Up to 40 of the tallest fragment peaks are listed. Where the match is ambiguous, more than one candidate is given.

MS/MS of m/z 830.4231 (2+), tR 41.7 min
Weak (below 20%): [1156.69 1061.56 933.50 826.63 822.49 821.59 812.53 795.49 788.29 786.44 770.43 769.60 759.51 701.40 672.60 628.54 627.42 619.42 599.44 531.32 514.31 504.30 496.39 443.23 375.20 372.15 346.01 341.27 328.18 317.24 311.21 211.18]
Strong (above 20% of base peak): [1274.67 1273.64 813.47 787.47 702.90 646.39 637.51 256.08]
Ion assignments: y3 +SIR at 375.20, y4 +E at 504.30, y5 +D at 619.42, y8 +SQV at 933.50, y9 +K at 1061.56, y9^2 at 531.32, y11 +PD at 1273.64, y11^2 at 637.51, y12^2 +M at 702.90, y13^2 +L at 759.51, b3 +AAL at 256.08, b6 +MPD at 599.44, b11 at 1156.69, y6-NH3 at 701.40, precursor-H2O^2 at 821.59, y11 13C at 1274.67
Best hit: AALMPDKSQVDESIR, 99%
Mods: none | Formula: C69H118N20O25S | Calculated monoisotopic mass: 1658.8298 Da | Cleavages seen: 8 of 14 | Species: Methylorubrum extorquens | Neutral mass: 1658.832 Da | Residues the ladder does not order: P5-D6, S8-V10, S13-R15

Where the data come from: Organism(s): Methylorubrum extorquens PA1. Sample conditions: strain: PA1; material: bacterial cells. The proteins underwent trypsin digestion. The peptide ions were fragmented by HCD; the mass spectrometer was Orbitrap Fusion. Fragment masses are of low resolution, good to about 0.5 m/z.